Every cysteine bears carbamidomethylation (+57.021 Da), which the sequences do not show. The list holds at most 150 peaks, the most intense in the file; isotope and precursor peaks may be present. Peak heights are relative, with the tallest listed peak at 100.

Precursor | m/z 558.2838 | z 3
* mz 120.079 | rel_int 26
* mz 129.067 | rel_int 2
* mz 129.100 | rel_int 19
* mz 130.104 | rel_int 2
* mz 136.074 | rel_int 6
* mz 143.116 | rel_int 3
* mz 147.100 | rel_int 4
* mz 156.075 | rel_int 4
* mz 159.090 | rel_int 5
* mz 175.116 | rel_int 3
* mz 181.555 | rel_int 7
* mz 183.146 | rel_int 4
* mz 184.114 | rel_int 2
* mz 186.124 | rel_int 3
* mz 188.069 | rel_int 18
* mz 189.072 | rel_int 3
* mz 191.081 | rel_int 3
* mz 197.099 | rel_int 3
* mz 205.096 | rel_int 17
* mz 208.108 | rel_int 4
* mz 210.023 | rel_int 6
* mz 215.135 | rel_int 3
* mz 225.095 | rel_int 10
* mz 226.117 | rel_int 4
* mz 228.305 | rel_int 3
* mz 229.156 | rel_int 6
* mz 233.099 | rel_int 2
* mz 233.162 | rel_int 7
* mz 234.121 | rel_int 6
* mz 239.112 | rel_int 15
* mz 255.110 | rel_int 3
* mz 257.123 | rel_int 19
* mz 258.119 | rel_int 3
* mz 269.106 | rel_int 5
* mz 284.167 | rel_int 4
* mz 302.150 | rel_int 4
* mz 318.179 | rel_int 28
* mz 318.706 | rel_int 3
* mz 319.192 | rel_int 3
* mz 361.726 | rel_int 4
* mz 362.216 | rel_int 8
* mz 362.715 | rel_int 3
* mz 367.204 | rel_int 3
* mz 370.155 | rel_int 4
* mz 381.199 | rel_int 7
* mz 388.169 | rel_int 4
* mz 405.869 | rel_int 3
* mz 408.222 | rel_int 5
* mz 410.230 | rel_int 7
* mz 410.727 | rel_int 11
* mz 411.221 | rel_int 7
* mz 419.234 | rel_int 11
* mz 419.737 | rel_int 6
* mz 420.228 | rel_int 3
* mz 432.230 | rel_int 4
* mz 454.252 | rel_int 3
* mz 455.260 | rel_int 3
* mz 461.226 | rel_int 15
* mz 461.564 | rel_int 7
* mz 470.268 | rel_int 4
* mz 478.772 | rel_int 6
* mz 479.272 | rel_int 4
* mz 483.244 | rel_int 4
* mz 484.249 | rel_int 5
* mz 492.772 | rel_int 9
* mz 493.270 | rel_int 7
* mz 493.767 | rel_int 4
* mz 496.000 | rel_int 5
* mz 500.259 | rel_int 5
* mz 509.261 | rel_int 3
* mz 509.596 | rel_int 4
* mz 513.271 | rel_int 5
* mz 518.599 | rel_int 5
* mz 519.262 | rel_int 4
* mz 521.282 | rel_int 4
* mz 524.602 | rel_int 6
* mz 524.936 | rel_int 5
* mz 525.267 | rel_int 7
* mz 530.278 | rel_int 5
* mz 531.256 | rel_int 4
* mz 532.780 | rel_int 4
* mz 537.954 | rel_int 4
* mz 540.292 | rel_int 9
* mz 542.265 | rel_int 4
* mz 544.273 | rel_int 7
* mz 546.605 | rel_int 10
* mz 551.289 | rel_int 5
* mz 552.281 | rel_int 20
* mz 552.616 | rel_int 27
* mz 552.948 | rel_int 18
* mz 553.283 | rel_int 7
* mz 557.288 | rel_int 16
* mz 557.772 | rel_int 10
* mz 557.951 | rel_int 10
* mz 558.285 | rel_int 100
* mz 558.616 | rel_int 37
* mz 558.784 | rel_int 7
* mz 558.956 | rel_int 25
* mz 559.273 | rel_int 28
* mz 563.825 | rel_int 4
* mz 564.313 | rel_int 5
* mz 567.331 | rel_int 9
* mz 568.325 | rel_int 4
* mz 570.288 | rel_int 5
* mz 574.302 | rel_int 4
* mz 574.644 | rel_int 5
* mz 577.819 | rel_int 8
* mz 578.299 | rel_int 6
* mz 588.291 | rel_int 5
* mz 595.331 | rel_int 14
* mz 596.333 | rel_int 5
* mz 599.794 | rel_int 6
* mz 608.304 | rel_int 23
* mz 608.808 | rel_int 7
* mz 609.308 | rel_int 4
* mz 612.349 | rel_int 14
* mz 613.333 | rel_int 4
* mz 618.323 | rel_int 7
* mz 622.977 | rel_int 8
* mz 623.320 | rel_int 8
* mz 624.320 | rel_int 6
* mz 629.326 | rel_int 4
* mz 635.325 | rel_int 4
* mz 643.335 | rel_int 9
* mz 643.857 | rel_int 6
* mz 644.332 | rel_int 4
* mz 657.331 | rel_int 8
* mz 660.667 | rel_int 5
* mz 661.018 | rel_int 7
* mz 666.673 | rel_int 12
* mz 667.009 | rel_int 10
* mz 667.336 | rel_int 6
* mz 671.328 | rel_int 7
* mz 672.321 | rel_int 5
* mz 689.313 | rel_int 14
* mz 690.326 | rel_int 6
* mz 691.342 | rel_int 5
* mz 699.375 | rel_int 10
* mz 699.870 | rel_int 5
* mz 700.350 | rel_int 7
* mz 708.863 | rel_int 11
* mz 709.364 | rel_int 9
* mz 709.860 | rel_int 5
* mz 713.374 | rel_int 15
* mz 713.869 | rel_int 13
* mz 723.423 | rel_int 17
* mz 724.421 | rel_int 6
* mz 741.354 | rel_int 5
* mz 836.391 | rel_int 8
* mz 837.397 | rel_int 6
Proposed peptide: SHRTLKNFGLMMHT
Posterior probability: 0.99
Molecular formula: C72H117N23O19S2; Theoretical neutral mass: 1671.8338 Da; Precursor mass error: -2.5 ppm; Share of listed intensity explained: 44%; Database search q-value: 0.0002; Protein match: Mammaglobin-B (SCGB2A1, O75556); Position in protein: 70-83; Species: Homo sapiens; Neutral mass: 1671.830 Da
Fragment assignments:
257.123	y2+
129.067	y2++
388.169	y3+
689.313	y6+
836.391	y7+
225.095	b2+
381.199	b3+
595.331	b5+
723.423	b6+
362.216	b6++
419.234	b7++
492.772	b8++
521.282	b9++
577.819	b10++
643.335	b11++
708.863	b12++
239.112	y2-H2O+
370.155	y3-H2O+
531.256	y9-NH3++
578.299	b5-NH3+
410.230	b7-H2O++
410.727	b7-NH3++
484.249	b8-NH3++
700.350	b12-NH3++
197.099	a2+
567.331	a5+
552.281	precursor-H2O+++
552.616	precursor-NH3+++
558.285	precursor+++
302.150	internal GLM
318.179	internal FGL
120.079	F immonium
362.715	b6++ M+1
419.737	b7++ M+1
493.270	b8++ M+1
493.767	b8++ M+2
552.948	precursor-NH3+++ M+1
553.283	precursor-NH3+++ M+2
558.616	precursor+++ M+1
596.333	b5+ M+1
709.364	b12++ M+1
709.860	b12++ M+2
724.421	b6+ M+1
837.397	y7+ M+1

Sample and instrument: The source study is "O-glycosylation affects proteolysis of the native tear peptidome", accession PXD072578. Derived from Homo sapiens. The sample: material: tear fluid; extract: endogenous peptides (10 kDa filtrate). The peptides went into the measurement without being digested by a protease. Data were collected with HCD fragmentation on Orbitrap Eclipse.